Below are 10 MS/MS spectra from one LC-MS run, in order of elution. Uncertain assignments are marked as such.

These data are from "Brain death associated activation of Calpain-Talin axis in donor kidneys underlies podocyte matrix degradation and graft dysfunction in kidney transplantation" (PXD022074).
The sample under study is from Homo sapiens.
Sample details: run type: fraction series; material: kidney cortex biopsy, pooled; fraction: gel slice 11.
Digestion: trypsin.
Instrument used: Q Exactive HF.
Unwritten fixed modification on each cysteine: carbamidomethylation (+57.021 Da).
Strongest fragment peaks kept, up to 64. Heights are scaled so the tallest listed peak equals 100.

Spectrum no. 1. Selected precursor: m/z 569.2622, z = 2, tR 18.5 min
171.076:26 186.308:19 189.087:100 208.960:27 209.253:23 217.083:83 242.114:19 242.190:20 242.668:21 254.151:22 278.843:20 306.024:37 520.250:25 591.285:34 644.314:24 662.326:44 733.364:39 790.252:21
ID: TDTTGAGLDMR
Confidence: 50%
Other candidates: something else - 50%
Fragment assignments: 189.09 -> a(2), 217.08 -> b(2), 591.29 -> y(5), 644.31 -> y(6)-H2O, 662.33 -> y(6)

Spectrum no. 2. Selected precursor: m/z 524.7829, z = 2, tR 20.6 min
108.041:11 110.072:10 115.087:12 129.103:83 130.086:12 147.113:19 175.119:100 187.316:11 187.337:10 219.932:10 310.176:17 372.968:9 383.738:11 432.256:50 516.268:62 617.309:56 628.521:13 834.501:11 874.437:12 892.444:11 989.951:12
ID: RMLTDKER
Confidence: 55%
Other candidates: something else - 45%
Fragment assignments: 175.12 -> y(1), 432.26 -> y(3), 516.27 -> precursor-NH3^2, 617.31 -> b(5), 874.44 -> b(7), 892.44 -> y(7)

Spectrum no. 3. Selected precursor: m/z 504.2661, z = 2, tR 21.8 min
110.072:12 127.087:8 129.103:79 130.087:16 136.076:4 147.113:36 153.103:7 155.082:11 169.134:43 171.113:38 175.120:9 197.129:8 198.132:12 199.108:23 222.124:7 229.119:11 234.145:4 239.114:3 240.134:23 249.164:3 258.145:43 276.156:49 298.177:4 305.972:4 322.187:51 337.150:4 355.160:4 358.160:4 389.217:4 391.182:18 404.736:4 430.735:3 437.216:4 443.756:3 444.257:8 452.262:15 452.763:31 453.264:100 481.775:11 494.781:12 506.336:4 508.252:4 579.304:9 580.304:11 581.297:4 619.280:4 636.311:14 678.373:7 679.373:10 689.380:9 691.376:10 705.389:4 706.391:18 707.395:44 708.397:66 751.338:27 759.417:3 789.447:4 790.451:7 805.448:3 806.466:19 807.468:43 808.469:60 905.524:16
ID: no peptide assigned

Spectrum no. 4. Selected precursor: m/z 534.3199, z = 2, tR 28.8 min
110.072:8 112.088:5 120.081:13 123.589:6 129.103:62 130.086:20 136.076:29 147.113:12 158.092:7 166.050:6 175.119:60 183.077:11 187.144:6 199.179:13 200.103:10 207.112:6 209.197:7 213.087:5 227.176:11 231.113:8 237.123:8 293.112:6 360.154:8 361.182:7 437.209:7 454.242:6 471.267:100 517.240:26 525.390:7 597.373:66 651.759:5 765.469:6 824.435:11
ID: LLVRDPAQR
Confidence: 70%
Other candidates: something else - 30%
Fragment assignments: 112.09 -> R-NH3 immonium, 158.09 -> y(1)-NH3, 175.12 -> y(1), 199.18 -> a(2), 200.10 -> int AQ, 213.09 -> int DP, 227.18 -> b(2), 454.24 -> y(4)-NH3, 471.27 -> y(4), 597.37 -> b(5), 765.47 -> b(7), 824.44 -> y(7)-NH3

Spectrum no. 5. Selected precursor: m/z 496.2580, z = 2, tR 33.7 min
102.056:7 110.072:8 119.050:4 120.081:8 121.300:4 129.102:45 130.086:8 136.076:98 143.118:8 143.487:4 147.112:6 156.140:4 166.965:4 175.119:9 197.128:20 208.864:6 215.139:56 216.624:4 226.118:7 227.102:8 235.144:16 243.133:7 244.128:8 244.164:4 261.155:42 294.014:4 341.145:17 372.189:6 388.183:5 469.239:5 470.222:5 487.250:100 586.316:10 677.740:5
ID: ELYVPENK
Confidence: 85%
Other candidates: something else - 15%
Taxon: Homo sapiens | Order not shown by the fragments: E1-L2, P5-E6
Fragment assignments: 102.06 -> a(1), 129.10 -> y(1)-H2O, 130.09 -> y(1)-NH3, 136.08 -> Y immonium, 147.11 -> y(1), 197.13 -> int VP, 215.14 -> a(2), 227.10 -> int PE, 243.13 -> b(2), 244.13 -> y(4)^2, 261.16 -> y(2), 341.15 -> int PEN, 372.19 -> y(3)-H2O, 388.18 -> b(3)-H2O, 469.24 -> y(4)-H2O, 470.22 -> y(4)-NH3, 487.25 -> y(4), 586.32 -> y(5)

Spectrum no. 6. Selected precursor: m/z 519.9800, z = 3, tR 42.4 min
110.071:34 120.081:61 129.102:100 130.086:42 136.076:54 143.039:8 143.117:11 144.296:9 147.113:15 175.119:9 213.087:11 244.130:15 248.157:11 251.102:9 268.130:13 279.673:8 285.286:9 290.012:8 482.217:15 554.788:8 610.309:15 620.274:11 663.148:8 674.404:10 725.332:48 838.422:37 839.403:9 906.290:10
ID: no reliable match

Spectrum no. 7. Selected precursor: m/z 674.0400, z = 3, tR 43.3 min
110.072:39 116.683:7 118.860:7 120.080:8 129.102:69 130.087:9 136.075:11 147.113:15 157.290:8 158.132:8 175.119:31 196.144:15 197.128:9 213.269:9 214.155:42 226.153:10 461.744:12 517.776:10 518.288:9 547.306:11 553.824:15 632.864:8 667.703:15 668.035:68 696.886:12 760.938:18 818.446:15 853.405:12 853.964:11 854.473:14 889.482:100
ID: no confident match

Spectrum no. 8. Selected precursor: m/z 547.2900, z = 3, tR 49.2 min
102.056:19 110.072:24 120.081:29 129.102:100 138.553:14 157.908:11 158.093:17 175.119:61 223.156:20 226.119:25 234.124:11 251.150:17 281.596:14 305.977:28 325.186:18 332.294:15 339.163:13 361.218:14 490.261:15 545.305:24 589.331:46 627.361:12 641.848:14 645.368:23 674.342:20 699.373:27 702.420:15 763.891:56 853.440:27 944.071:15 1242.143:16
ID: IEDRLPELEQLER
Confidence: 90%
Taxon: Homo sapiens | Order not shown by the fragments: R4-E7, Q10-E12
Fragment assignments: 102.06 -> E immonium, 158.09 -> y(1)-NH3, 175.12 -> y(1), 545.31 -> y(4), 641.85 -> y(10)^2, 674.34 -> y(5), 699.37 -> y(11)^2, 763.89 -> y(12)^2, 853.44 -> b(7)

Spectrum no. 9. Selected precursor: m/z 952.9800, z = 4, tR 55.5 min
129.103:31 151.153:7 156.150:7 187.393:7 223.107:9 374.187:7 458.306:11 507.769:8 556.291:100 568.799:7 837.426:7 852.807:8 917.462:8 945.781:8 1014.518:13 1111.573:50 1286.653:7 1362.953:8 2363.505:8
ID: unassigned

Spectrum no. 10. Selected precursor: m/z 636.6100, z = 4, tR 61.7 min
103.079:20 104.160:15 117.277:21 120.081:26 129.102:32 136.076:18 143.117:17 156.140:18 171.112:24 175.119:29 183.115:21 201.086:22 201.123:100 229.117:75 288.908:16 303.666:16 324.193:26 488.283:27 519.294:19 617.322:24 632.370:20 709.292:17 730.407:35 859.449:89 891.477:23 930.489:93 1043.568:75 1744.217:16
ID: no confident match
Several fragments fit a peptide of similar m/z: EVLAELEALER [z=2] - 175.12 -> y(1), 229.12 -> b(2), 488.28 -> y(4), 617.32 -> y(5), 730.41 -> y(6), 859.45 -> y(7), 930.49 -> y(8), 1043.57 -> y(9)